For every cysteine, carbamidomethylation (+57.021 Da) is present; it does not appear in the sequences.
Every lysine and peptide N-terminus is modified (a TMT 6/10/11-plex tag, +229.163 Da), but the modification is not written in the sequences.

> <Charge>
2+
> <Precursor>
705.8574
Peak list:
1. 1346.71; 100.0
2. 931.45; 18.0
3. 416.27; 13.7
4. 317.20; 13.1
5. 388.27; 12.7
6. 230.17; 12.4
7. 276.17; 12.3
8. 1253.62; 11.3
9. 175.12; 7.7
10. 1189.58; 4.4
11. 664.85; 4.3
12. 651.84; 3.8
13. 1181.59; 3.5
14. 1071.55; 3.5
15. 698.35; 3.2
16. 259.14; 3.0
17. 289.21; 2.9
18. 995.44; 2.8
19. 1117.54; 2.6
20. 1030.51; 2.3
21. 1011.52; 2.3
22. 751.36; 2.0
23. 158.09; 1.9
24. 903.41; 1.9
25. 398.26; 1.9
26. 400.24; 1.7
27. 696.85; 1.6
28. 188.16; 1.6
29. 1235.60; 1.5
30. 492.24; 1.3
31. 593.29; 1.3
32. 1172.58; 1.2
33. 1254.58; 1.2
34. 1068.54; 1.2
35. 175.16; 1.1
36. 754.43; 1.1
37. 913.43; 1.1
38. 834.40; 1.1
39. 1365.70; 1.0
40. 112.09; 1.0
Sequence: SVPM(+15.99)GTTSETR - moderate, 80%; alternatively SVP(+15.99)MGTTSETR - very weak, 20%
Localization is not certain.
Ion assignments (best match): 931.45 = y9-CH4SO | 416.27 = b2 | 317.20 = b1 | 388.27 = a2 | 230.17 = cleaved tag | 276.17 = y2 | 175.12 = y1 | 1071.55 = b9-CH4SO | 259.14 = y2-NH3 | 289.21 = a1 | 995.44 = y9 | 1117.54 = b9-H2O | 1030.51 = y10-CH4SO | 751.36 = y7 | 158.09 = y1-NH3 | 398.26 = b2-H2O | 696.85 = parent-H2O^2 | 492.24 = y4 | 593.29 = y5 | 754.43 = b6-CH4SO | 112.09 = imm R-NH3

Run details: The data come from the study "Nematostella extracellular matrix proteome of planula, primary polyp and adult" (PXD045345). Sample origin: Nematostella vectensis. Sample conditions: material: decellularized mesoglea (extracellular matrix). Cleaved with trypsin. These spectra were measured on Q Exactive.